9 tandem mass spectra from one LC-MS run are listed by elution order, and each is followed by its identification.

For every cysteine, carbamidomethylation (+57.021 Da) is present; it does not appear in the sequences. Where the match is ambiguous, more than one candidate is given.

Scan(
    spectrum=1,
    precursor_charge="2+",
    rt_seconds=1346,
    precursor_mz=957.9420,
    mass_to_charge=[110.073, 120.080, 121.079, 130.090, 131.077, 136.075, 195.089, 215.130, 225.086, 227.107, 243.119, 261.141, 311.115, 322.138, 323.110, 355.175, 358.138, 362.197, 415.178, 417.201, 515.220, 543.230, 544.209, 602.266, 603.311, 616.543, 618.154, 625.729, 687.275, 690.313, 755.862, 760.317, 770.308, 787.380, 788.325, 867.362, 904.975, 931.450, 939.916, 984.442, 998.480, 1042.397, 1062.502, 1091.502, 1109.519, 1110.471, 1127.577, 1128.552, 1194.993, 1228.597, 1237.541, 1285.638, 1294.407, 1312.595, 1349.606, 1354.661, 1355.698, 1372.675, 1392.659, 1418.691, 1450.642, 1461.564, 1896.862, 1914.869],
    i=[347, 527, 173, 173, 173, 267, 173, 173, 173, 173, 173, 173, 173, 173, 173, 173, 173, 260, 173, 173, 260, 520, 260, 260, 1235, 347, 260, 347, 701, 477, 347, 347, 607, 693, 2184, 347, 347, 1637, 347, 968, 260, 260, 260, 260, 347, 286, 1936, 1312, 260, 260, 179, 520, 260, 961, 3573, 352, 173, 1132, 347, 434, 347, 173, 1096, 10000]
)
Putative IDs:
* (ac)-SFEHSGTPVGSPSPGSTGGK, 0.90
Fragment matches: immonium H (110.073); immonium F (120.080); y4 (362.197); b4 (543.230); y7 (603.311); b6 (687.275); b7-H2O (770.308); b7 (788.325); b8-H2O (867.362); y11 (931.450); b9 (984.442); b11-H2O (1110.471); y13 (1127.577); y14 (1228.597); y15 (1285.638); b13 (1312.595); y16-H2O (1354.661); y16 (1372.675)

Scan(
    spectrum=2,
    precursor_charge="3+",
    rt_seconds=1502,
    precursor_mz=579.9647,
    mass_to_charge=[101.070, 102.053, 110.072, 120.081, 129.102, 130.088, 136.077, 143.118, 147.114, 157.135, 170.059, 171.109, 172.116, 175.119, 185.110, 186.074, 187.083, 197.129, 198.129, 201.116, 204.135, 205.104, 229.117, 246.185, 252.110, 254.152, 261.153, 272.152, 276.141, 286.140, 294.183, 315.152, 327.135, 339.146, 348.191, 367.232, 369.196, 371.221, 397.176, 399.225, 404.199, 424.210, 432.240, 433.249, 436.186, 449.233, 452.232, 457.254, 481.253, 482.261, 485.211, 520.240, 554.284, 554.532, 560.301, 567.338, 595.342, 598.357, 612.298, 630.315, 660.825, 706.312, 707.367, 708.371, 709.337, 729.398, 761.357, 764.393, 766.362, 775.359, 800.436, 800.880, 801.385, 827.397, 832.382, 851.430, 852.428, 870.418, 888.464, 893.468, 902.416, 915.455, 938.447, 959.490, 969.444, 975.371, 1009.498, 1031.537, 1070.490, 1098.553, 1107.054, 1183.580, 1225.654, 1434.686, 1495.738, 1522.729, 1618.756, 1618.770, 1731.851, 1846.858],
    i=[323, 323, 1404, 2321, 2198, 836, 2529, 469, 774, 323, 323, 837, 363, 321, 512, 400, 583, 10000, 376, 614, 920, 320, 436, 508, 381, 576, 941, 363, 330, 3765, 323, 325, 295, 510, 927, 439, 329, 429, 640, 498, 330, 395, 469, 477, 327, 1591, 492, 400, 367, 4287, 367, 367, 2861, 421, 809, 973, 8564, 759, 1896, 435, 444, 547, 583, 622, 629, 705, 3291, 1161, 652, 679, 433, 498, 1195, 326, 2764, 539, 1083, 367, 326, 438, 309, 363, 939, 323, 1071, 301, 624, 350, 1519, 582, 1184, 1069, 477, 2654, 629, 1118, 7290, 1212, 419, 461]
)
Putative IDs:
* LADKAVMASSGFQADVK, 0.99
Fragment matches: immonium Q (101.070); immonium F (120.081); y1-H2O (129.102); y1-NH3 (130.088); y1 (147.114); a2 (157.135); y2 (246.185); y4 (432.240); b5-NH3 (482.261); y5 (560.301); b6 (598.357); y6 (707.367); b7 (729.398); y7 (764.393); b8 (800.436); y8 (851.430); y9 (938.447); y10 (1009.498); b11 (1031.537)

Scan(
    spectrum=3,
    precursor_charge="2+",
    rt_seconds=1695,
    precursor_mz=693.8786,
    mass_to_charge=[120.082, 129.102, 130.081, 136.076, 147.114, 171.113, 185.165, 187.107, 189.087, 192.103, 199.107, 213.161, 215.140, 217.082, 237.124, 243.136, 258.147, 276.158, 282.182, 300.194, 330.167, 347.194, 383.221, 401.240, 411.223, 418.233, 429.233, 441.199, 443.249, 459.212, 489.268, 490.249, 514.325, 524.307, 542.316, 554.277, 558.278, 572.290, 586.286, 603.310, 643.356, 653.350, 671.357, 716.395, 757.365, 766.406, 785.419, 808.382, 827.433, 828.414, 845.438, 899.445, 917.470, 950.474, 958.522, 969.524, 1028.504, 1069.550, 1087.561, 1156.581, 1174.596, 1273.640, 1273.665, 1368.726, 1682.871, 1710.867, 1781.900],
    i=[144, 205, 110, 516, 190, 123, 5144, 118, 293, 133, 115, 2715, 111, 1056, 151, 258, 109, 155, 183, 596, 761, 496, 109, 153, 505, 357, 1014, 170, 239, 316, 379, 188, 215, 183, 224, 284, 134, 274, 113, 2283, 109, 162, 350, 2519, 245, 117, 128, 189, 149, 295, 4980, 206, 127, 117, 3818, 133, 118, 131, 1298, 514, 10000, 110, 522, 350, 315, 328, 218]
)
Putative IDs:
* LVSELEINAAAEK, 0.99
Fragment matches: y1-H2O (129.102); y1 (147.114); a2 (185.165); int(VS) (187.107); int(SE-CO) (189.087); b2 (213.161); int(EL-CO) (215.140); int(SE) (217.082); int(EL) (243.136); y2-H2O (258.147); y2 (276.158); b3-H2O (282.182); b3 (300.194); y3-NH3 (330.167); y3 (347.194); a4 (401.240); b4-H2O (411.223); y4 (418.233); b4 (429.233); int(SELE) (459.212); y5 (489.268); a5 (514.325); b5-H2O (524.307); b5 (542.316); y6-NH3 (586.286); y6 (603.310); b6-H2O (653.350); b6 (671.357); y7 (716.395); y8-H2O (827.433); y8-NH3 (828.414); y8 (845.438); y9 (958.522); b9 (969.524); y10-H2O (1069.550); y10 (1087.561); y11-H2O (1156.581); y11 (1174.596); y12 (1273.665)

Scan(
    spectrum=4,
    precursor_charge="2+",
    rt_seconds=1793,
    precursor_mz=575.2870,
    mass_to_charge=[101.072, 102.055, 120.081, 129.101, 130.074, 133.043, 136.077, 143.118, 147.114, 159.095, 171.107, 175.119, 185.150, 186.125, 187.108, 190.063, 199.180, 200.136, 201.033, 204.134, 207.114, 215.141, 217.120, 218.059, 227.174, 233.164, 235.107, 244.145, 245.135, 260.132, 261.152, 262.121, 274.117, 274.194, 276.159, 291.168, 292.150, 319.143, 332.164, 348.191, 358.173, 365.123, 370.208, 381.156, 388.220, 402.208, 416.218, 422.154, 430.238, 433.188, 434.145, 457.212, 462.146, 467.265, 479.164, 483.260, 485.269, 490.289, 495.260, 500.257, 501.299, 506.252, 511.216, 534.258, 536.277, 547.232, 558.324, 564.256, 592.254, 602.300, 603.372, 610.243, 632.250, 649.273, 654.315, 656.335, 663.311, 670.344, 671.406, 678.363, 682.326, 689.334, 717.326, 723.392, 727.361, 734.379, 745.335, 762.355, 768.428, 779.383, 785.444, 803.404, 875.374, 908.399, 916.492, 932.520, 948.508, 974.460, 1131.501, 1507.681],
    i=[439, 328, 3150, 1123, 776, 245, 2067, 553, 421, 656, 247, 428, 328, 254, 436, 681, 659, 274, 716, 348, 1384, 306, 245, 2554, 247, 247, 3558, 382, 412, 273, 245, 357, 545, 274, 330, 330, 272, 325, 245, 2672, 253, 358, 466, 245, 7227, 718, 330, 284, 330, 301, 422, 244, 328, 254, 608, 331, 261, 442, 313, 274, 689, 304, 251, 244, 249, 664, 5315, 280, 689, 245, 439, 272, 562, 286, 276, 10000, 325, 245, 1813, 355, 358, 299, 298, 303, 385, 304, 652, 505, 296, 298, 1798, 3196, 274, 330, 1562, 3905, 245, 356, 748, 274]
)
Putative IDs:
* GCFNIGLPSGK, 0.99
Fragment matches: immonium F (120.081); y1-H2O (129.101); immonium C(cam) (133.043); y1 (147.114); y2-H2O (186.125); y2-NH3 (187.108); a2 (190.063); y2 (204.134); b2 (218.059); y3 (291.168); b3 (365.123); y4-H2O (370.208); y4 (388.220); b4-NH3 (462.146); b4 (479.164); y5 (501.299); y6 (558.324); a5 (564.256); b5 (592.254); b6-NH3 (632.250); b6 (649.273); y7 (671.406); b7-NH3 (745.335); b7 (762.355); y8-NH3 (768.428); y8 (785.444); y9 (932.520)

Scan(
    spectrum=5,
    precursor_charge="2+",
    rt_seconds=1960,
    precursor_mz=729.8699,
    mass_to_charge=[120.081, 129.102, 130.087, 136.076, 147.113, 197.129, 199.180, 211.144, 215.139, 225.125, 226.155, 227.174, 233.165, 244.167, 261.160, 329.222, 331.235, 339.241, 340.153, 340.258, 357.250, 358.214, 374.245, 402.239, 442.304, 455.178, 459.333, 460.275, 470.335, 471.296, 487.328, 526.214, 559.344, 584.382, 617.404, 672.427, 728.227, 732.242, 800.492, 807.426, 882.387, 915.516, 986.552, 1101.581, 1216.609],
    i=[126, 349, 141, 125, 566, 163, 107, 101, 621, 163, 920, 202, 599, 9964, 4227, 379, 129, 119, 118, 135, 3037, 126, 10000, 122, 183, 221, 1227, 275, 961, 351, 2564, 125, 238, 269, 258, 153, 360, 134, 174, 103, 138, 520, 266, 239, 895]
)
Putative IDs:
* EIDDADQLVEAIK, 0.90
Fragment matches: y1-H2O (129.102); y1-NH3 (130.087); y1 (147.113); a2 (215.139); b2-H2O (225.125); y3 (331.235); b3-H2O (340.153); b4-H2O (455.178); y4 (460.275); b5-H2O (526.214); y5 (559.344); y6 (672.427); y7 (800.492); b8-H2O (882.387); y8 (915.516); y9 (986.552); y10 (1101.581); y11 (1216.609)

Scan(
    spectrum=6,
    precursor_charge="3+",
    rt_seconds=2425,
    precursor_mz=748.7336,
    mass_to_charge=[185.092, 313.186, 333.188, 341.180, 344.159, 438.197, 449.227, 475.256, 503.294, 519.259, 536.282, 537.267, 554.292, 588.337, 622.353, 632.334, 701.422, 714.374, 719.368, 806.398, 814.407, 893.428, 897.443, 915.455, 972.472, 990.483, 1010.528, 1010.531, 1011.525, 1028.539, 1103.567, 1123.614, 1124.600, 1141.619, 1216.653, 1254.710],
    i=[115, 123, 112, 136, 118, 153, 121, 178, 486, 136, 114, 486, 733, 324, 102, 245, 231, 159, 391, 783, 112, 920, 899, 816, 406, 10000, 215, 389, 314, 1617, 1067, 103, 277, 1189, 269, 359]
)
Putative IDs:
* SGPVNVPYTLLLPSSSEGLTGR, 0.99
Fragment matches: int(PS) (185.092); a4 (313.186); y3 (333.188); b4 (341.180); b5-NH3 (438.197); int(PYTL) (475.256); y5 (503.294); b6-H2O (536.282); b6-NH3 (537.267); b6 (554.292); int(PYTLL) (588.337); y6 (632.334); int(PYTLLL) (701.422); y7 (719.368); y8 (806.398); b8 (814.407); y9 (893.428); b9-H2O (897.443); b9 (915.455); y10-H2O (972.472); y10 (990.483); b10-H2O (1010.531); b10-H2O iso1 (1011.525); b10 (1028.539); y11 (1103.567); b11-H2O (1123.614); b11-NH3 (1124.600); b11 (1141.619); y12 (1216.653); b12 (1254.710)

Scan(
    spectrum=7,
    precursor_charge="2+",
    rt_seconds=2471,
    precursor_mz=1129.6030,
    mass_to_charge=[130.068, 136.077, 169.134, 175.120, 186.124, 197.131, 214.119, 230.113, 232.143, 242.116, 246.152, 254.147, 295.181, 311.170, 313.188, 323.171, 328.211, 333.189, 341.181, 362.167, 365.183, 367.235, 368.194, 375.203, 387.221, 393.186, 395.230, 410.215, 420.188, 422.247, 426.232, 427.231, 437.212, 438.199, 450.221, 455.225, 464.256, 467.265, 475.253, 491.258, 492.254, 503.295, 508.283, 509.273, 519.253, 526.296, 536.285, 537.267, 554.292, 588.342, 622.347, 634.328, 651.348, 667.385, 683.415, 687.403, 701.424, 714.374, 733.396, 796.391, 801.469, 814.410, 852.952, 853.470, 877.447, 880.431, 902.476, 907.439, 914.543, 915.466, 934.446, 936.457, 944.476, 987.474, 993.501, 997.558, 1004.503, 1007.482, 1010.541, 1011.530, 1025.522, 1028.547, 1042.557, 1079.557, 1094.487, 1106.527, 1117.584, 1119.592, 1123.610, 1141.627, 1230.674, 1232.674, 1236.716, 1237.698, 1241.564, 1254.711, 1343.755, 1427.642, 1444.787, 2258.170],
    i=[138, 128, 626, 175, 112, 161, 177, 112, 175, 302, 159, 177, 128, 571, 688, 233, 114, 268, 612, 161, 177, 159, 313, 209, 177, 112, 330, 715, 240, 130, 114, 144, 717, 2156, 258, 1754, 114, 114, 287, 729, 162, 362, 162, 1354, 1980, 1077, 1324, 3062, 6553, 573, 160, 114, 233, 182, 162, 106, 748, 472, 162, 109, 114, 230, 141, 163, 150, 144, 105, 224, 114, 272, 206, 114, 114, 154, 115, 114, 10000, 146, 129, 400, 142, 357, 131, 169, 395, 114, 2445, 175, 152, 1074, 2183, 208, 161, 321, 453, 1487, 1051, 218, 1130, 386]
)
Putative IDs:
* SGPVNVPYTLLLPSSTEGLTGR, 0.99
Fragment matches: immonium Y (136.077); int(PV-CO) (169.134); y1 (175.120); int(PV) (197.131); a3 (214.119); y2 (232.143); b3 (242.116); int(PVN) (311.170); a4 (313.188); b4-H2O (323.171); y3 (333.189); b4 (341.181); int(GPVN) (368.194); a5 (427.231); b5-H2O (437.212); b5-NH3 (438.199); b5 (455.225); int(PYTL) (475.253); y5 (503.295); a6 (526.296); b6-H2O (536.285); b6-NH3 (537.267); b6 (554.292); int(PYTLL) (588.342); b7-NH3 (634.328); b7 (651.348); int(PYTLLL) (701.424); y7 (733.396); b8-H2O (796.391); b8 (814.410); y16 2+ (852.952); y9 (907.439); b9 (915.466); y10-NH3 (987.474); y10 (1004.503); b10-H2O (1010.541); b10-NH3 (1011.530); b10 (1028.547); y11 (1117.584); b11-H2O (1123.610); b11 (1141.627); y12 (1230.674); b12-H2O (1236.716); b12-NH3 (1237.698); b12 (1254.711); y13 (1343.755); y14 (1444.787)

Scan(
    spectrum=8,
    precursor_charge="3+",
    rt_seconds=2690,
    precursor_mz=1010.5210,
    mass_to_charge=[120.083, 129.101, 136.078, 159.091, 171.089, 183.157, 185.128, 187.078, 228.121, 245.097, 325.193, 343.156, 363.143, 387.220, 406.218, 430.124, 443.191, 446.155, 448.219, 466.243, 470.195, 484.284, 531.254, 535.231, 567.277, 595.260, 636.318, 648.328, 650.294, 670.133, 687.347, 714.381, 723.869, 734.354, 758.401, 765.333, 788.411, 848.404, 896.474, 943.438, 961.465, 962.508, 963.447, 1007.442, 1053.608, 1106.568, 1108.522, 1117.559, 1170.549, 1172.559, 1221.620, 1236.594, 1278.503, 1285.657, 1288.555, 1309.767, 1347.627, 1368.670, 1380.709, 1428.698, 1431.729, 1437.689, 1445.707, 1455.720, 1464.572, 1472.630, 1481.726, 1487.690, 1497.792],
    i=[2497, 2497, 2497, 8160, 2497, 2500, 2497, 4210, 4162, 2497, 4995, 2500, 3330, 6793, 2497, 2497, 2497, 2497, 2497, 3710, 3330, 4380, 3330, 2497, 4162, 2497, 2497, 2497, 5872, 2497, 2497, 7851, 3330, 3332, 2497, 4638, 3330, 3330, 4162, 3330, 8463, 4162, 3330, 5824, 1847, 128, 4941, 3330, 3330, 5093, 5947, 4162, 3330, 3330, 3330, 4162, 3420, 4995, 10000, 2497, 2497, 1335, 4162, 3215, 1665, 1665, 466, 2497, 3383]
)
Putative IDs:
* LALWYEHLGLLHQSFLFPESIECVK, 0.90
Fragment matches: immonium F (120.083); y1-H2O (129.101); immonium Y (136.078); immonium W (159.091); b2 (185.128); y3 (406.218); b7-H2O 2+ (448.219); int(LHQS) (466.243); b4 (484.284); y5 (648.328); b6-H2O (758.401); b15-NH3 2+ (896.474); y8-H2O (943.438); y8 (961.465); y9 (1108.522); y10 (1221.620); y11 (1368.670); y12-H2O (1437.689); y12 (1455.720)

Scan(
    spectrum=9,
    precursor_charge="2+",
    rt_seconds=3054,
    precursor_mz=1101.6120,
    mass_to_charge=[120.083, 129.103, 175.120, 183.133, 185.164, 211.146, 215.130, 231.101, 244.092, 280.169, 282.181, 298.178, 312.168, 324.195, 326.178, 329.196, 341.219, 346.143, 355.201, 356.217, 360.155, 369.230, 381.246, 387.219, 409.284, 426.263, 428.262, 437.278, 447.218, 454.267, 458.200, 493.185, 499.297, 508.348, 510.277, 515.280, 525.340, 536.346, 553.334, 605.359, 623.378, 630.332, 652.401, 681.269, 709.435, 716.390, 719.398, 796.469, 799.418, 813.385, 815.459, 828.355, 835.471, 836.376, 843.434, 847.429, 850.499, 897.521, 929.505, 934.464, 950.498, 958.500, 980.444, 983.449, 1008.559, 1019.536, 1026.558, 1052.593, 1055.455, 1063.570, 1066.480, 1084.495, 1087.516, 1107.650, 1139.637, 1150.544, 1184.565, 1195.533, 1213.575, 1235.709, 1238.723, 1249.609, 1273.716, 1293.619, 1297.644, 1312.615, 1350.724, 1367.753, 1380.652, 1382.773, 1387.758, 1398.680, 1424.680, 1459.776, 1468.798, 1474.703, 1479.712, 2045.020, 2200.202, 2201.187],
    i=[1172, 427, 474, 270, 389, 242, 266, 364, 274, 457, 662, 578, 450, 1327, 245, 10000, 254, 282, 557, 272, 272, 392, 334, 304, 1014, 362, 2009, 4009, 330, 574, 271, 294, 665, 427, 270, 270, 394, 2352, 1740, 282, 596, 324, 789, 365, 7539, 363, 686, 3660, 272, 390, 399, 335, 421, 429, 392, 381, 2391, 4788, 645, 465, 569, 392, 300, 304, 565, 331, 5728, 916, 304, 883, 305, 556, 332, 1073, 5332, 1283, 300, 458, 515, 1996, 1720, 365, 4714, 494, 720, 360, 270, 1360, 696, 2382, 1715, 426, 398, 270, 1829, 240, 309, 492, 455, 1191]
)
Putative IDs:
* VPTVGVVYNPIIDELFTGIR, 0.98
Fragment matches: immonium F (120.083); y1 (175.120); b3-H2O (280.169); b3 (298.178); y4-H2O (428.262); b5 (454.267); a6 (525.340); b6 (553.334); b7 (652.401); b8 (815.459); y7 (835.471); b9 (929.505); y8 (950.498); b10-H2O (1008.559); b10 (1026.558); y9 (1063.570); b11 (1139.637); b12-NH3 (1235.709); y11 (1273.716); b13-NH3 (1350.724); b13 (1367.753); y12 (1387.758)

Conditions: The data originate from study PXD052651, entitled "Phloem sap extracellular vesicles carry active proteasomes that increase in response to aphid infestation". Sample from Cucumis melo var. momordica. Phloem sap EVs purified, processed by automated SP3 on carboxylate magnetic beads, trypsin digested; nanoLC C18 60 min gradient on TripleTOF 6600plus, data-dependent acquisition. The sample: material: phloem sap extracellular vesicles. Protein digestion was performed with trypsin. Instrument of acquisition: TripleTOF 5600.